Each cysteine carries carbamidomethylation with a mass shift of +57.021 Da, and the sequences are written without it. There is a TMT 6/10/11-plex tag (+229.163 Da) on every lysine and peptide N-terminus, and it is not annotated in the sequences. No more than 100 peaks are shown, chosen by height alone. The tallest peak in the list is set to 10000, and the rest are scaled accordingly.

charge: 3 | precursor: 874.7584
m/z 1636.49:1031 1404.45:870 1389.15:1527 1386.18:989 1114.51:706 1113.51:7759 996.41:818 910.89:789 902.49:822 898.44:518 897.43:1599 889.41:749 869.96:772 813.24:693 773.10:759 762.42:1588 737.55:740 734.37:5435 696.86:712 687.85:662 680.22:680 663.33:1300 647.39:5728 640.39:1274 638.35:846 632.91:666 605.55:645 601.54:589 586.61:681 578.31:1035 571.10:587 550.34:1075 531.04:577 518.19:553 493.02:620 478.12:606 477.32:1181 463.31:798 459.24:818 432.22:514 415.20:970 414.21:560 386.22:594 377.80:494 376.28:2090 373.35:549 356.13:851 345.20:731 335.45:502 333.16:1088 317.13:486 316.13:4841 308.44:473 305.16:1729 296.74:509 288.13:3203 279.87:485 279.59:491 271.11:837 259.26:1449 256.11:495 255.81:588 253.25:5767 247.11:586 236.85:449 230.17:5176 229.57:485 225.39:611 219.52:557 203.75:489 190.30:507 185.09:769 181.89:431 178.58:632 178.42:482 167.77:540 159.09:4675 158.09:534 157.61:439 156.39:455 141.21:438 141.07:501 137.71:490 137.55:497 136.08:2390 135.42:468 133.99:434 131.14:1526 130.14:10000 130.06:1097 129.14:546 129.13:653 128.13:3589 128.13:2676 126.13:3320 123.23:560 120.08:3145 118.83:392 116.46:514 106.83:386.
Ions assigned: 376.28: y1, 463.31: y2, 550.34: y3, 647.39: y4, 762.42: y5, 345.20: b1, 459.24: b2, 663.33: b4, 734.37: b5, 897.43: b6, 1113.51: b8, 578.31: a3, 120.08: Imm-F, 136.08: Imm-Y, 159.09: Imm-W, 230.17: cleaved tag, 126.13: reporter, 128.13: reporter, 128.13: reporter, 129.13: reporter, 129.14: reporter, 130.14: reporter, 131.14: reporter, 898.44: b6 iso1, 1114.51: b8 iso1
Peptide: DNFGAYTDWVNSNFDPSSK
Match confidence: very strong
Next best: none close
Theoretical neutral mass: 2621.2440 Da
Precursor mass error: +3.6 ppm
Cleavages seen: 11 of 18
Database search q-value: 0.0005
Protein: Thiaminase-2/PQQC domain-containing protein (MGAL_10B065752, A0A8B6EB99)
Species: Mytilus galloprovincialis
Precursor neutral mass: 2621.253 Da
Order not shown by the fragments: F3-G4, T7-D8, W9-F14

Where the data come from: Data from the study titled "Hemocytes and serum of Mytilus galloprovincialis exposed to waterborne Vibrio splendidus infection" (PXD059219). Sample species: Mytilus galloprovincialis. Sample details: run type: fraction series; material: hemocytes; tmt mix: 5 control and 5 Vibrio splendidus infected pools; fraction: high pH fraction 6. enzyme=trypsin. Acquisition was done on LTQ Orbitrap Elite.